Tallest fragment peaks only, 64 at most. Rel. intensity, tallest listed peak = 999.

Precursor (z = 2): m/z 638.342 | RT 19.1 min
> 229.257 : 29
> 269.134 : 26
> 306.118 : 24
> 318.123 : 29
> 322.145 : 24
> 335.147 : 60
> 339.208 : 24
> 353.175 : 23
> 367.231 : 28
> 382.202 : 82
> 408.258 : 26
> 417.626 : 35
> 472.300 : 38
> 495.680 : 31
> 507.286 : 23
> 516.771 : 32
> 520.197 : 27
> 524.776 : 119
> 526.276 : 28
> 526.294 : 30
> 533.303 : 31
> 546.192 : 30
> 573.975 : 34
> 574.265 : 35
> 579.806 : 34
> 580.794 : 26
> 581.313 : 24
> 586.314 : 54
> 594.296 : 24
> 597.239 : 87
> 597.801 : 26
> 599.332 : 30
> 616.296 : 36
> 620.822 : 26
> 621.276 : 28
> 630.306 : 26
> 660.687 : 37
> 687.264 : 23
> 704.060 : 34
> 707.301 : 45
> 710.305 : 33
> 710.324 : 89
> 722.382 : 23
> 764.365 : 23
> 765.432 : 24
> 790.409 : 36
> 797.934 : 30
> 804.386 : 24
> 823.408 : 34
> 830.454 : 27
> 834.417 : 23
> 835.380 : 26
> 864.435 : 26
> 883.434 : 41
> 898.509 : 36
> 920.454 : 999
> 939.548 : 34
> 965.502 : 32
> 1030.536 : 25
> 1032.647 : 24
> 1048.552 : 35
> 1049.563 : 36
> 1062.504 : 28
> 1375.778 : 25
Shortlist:
1. VQKPIIFDC(cam)R | secure, 99%
Theoretical neutral mass: 1274.6805 Da
Termini: one end was not made by the enzyme
Fragment assignments:
> 229.257 : 29 <none>
> 269.134 : 26 <none>
> 306.118 : 24 <none>
> 318.123 : 29 <y(2)-NH3>
> 322.145 : 24 <none>
> 335.147 : 60 <y(2)>
> 339.208 : 24 <none>
> 353.175 : 23 <none>
> 367.231 : 28 <none>
> 382.202 : 82 <none>
> 408.258 : 26 <none>
> 417.626 : 35 <none>
> 472.300 : 38 <none>
> 495.680 : 31 <none>
> 507.286 : 23 <none>
> 516.771 : 32 <none>
> 520.197 : 27 <none>
> 524.776 : 119 <y(8)(2+)>
> 526.276 : 28 <none>
> 526.294 : 30 <none>
> 533.303 : 31 <none>
> 546.192 : 30 <none>
> 573.975 : 34 <none>
> 574.265 : 35 <none>
> 579.806 : 34 <y(9)-H2O(2+)>
> 580.794 : 26 <none>
> 581.313 : 24 <none>
> 586.314 : 54 <internal PIIFD>
> 594.296 : 24 <none>
> 597.239 : 87 <y(4)>
> 597.801 : 26 <none>
> 599.332 : 30 <none>
> 616.296 : 36 <none>
> 620.822 : 26 <none>
> 621.276 : 28 <none>
> 630.306 : 26 <none>
> 660.687 : 37 <none>
> 687.264 : 23 <none>
> 704.060 : 34 <none>
> 707.301 : 45 <none>
> 710.305 : 33 <none>
> 710.324 : 89 <y(5)>
> 722.382 : 23 <none>
> 764.365 : 23 <none>
> 765.432 : 24 <none>
> 790.409 : 36 <none>
> 797.934 : 30 <none>
> 804.386 : 24 <none>
> 823.408 : 34 <y(6)>
> 830.454 : 27 <none>
> 834.417 : 23 <none>
> 835.380 : 26 <none>
> 864.435 : 26 <none>
> 883.434 : 41 <none>
> 898.509 : 36 <none>
> 920.454 : 999 <y(7)>
> 939.548 : 34 <none>
> 965.502 : 32 <none>
> 1030.536 : 25 <y(8)-H2O>
> 1032.647 : 24 <none>
> 1048.552 : 35 <y(8)>
> 1049.563 : 36 <y(8) 13C>
> 1062.504 : 28 <none>
> 1375.778 : 25 <none>

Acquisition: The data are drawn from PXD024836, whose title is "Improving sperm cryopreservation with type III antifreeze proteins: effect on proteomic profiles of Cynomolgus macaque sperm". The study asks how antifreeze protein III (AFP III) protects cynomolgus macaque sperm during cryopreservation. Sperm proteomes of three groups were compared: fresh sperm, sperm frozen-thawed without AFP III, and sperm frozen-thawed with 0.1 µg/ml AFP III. Sample conditions: organism: Macaca fascicularis; material: sperm. Peptides were produced with trypsin as the protease. Acquired on timsTOF Pro.